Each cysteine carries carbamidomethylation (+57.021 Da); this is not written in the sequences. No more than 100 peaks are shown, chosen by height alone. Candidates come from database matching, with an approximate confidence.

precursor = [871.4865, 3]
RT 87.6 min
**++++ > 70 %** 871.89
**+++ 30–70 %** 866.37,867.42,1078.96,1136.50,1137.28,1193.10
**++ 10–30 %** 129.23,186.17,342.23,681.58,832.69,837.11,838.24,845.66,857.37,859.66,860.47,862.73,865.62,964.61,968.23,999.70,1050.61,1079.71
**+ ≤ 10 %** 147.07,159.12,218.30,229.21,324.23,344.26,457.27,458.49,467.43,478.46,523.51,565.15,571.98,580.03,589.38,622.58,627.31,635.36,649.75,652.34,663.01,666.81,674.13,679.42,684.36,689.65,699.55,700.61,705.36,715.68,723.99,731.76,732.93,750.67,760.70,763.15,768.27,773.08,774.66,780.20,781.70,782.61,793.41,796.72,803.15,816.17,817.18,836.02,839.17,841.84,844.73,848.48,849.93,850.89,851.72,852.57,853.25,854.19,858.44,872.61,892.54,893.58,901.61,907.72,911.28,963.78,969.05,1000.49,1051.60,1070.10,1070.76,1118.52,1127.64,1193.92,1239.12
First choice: GK(carb)LDGTAIRVPTPNVSAVDLVFTAK
Assignment confidence: 35%
Next best: (carb)-GKLDGTAIRVPTPNVSAVDLVFTAK, 25%
Localization is not certain.
Precursor neutral mass: 2611.438 Da
Marked peaks (best match):
147.07,y1
218.30,y2
229.21,b2 or b4(2+)
324.23,b3-18
342.23,b3
457.27,b4
478.46,b9(2+)
565.15,y5
780.20,y15(2+)
793.41,y7
865.62,precursor-18(3+)
892.54,y8
893.58,y8 13C
907.72,y17(2+)
963.78,y9 or y18(2+)
968.23,b19(2+)
999.70,y19(2+)
1050.61,y10
1051.60,y10 13C
1078.96,y21(2+)
1136.50,y22(2+)
1193.10,y23(2+)

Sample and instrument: The specimen is from Methylorubrum extorquens PA1. Conditions of this sample: strain: PA1; material: bacterial cells; setting: in planta (Arabidopsis thaliana phyllosphere). The proteins had been digested by trypsin. MS2 spectra: HCD, acquired on Orbitrap Fusion. The fragment scans are low resolution (about ±0.5 m/z).